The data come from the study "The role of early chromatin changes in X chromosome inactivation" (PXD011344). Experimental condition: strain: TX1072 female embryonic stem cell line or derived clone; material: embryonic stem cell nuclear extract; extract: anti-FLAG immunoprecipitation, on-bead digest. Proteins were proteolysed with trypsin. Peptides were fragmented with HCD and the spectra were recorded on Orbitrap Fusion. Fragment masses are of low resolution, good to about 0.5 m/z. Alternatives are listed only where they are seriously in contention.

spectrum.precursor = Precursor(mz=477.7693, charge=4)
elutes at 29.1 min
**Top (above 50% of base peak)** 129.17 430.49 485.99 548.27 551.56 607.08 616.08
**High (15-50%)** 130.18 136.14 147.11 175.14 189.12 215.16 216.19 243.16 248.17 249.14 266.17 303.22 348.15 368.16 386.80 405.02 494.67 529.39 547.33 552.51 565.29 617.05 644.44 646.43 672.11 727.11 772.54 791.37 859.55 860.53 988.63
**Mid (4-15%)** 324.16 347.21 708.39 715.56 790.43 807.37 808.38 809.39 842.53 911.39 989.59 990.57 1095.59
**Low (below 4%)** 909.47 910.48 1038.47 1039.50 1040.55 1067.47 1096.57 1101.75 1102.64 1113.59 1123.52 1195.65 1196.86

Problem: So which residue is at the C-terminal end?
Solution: R (arginine).

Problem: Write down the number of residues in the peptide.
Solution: The peptide is 16 residues long.

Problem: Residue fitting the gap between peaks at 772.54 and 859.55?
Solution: Measured gap 87.01 versus residue mass 87.03: a match to serine (S).

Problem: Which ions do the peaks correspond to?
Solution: y1 175.14, y2 303.22, y4 529.39, y5 644.44, y6 772.54, y6++ 386.80, y7 859.55, y7++ 430.49, y8 988.63, y8++ 494.67, y9 1101.75, y9++ 551.56, y9+++ 368.16, y10++ 616.08, y12++ 708.39, b2 266.17, b5 565.29, b7 807.37, y7-NH3 842.53, b3-H2O 347.21, b3-NH3 348.15, b5-H2O 547.33, b7-NH3 790.43, b5-NH3 or y14+++ 548.27, y7 M+1 860.53, y8 M+1 989.59, y9 M+1 1102.64

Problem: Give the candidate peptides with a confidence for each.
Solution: QHVEAIELESKDLLKR 0.99

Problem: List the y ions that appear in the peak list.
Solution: y1, y2, y4, y5, y6, y7, y8, y9, y10 and y12.

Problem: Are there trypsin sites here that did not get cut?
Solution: Cleavage was missed after K11 and K15, for a total of 2.